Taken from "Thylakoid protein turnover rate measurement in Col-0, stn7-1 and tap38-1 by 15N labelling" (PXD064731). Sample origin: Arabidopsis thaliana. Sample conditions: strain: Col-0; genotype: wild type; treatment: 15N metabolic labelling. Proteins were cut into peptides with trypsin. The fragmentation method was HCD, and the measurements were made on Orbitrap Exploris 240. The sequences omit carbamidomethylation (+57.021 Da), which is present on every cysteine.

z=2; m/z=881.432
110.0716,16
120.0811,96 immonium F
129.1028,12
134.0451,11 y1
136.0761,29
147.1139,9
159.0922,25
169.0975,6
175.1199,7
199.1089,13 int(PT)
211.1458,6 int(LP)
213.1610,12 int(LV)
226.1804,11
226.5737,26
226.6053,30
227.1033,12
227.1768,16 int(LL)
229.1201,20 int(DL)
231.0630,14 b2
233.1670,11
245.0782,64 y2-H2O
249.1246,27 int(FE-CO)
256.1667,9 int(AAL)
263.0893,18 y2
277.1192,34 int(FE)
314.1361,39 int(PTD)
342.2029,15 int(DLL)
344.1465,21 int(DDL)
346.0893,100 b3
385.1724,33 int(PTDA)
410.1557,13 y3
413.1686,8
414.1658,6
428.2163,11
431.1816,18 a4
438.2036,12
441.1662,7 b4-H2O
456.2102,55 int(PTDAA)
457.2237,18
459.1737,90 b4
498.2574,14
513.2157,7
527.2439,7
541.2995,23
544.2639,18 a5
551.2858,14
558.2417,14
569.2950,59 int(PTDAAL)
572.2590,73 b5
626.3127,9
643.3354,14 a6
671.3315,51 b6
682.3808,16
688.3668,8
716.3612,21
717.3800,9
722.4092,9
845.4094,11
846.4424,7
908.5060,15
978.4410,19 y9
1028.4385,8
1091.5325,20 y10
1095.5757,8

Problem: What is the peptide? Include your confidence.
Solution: DDDLLVLPTDAALFED
Conf.: 0.99